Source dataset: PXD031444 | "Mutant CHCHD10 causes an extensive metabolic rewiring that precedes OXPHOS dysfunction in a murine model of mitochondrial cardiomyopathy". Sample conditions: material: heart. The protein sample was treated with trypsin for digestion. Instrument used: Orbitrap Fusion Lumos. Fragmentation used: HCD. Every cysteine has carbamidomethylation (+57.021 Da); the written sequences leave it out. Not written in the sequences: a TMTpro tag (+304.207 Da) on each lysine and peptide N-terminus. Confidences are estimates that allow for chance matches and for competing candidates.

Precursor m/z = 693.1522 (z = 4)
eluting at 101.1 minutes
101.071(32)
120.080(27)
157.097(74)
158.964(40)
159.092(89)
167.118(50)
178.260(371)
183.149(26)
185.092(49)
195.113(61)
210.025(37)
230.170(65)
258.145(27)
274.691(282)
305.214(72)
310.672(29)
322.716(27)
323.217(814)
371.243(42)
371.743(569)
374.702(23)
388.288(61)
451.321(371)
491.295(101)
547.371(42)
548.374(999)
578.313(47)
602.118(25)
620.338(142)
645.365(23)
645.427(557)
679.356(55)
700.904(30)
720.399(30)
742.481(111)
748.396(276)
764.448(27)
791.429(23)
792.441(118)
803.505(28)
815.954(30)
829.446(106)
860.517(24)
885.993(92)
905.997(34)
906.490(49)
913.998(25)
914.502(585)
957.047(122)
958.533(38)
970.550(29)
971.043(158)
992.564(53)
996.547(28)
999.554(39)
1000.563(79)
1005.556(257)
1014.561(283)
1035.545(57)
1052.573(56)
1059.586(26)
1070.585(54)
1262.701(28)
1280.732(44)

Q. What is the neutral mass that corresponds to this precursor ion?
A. The m/z less the proton mass (1.00728), all multiplied by 4, is 2768.580 Da.

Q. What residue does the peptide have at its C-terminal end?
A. K, that is, lysine.

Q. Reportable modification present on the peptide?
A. No, there is none to report.

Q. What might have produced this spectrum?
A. {"WEQPLTALREELGISPPPK": "99%"}

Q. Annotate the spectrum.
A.
101.07,Q immonium
157.10,int SP-CO
159.09,W immonium
167.12,int PP-CO
185.09,int SP
195.11,int PP
258.15,int GIS
274.69,y2++
305.21,cleaved tag
323.22,y3++
371.74,y4++
451.32,y1
491.30,b1
548.37,y2
620.34,b2
645.43,y3
720.40,a3
742.48,y4
748.40,b3
829.45,b11++
885.99,b12++
914.50,b13++
958.53,b5
971.04,b14++
1005.56,b15-H2O++
1014.56,b15++
1059.59,b6

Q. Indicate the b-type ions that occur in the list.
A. b1, b2, b3, b5, b6, b11, b12, b13, b14 and b15.

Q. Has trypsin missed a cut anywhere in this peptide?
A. Yes: after R9 (1 in all).

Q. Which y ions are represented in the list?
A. y1, y2, y3 and y4.

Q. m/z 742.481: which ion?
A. The peak at m/z 742.481 is the ion y4, which here means the last 4 residues (PPPK), charge 1+.